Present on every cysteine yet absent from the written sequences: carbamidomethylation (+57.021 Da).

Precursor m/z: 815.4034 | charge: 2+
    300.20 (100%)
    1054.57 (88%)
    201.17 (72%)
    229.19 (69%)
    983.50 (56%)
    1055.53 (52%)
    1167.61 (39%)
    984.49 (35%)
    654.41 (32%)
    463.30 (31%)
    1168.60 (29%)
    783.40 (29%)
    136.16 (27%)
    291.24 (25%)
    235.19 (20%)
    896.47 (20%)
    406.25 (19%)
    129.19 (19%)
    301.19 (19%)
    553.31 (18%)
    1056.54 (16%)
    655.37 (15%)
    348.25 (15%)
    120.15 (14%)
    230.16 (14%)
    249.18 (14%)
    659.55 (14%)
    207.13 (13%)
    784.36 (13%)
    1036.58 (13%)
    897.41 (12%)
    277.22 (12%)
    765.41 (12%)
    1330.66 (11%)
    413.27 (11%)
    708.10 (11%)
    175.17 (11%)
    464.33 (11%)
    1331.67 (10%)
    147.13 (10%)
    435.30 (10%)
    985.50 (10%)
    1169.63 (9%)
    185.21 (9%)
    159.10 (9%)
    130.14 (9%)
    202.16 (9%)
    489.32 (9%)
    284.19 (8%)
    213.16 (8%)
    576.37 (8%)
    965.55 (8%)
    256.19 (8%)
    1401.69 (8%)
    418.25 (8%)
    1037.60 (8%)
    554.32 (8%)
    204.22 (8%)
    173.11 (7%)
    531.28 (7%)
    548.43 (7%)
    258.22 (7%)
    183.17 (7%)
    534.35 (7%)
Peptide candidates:
1. DIAYLASLETFDSGK | very high
Modified residues: none
Error: -0.7 ppm
Explained intensity: 75%
Cleavages seen: 13 of 14
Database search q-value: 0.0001
Observed mass: 1628.792 Da
Order not fixed by the main ion series: D1-I2
Peak annotations: 120.15 Imm-F | 129.19 y_1-H2O | 136.16 Imm-Y | 147.13 y_1 | 201.17 a_2 | 204.22 y_2 | 229.19 b_2 | 291.24 y_3 | 300.20 b_3 | 406.25 y_4 | 435.30 a_4 | 463.30 b_4 | 464.33 b_4 isotope | 548.43 a_5 | 553.31 y_5 | 554.32 y_5 isotope | 576.37 b_5 | 654.41 y_6 | 655.37 y_6 isotope | 765.41 y_7-H2O | 783.40 y_7 | 784.36 y_7 isotope | 896.47 y_8 | 897.41 y_8 isotope | 965.55 y_9-H2O | 983.50 y_9 | 984.49 y_9 isotope | 1036.58 y_10-H2O | 1054.57 y_10 | 1055.53 y_10 isotope | 1167.61 y_11 | 1168.60 y_11 isotope | 1330.66 y_12 | 1331.67 y_12 isotope | 1401.69 y_13

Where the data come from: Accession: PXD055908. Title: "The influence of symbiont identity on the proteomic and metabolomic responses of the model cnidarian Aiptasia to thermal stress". The biological material was derived from Exaiptasia diaphana. Conditions of this sample: material: host tissue fraction (symbionts removed). The proteins underwent trypsin digestion. Spectra from Orbitrap Fusion Lumos, fragmentation method HCD. The fragment scans are low resolution (about ±0.5 m/z).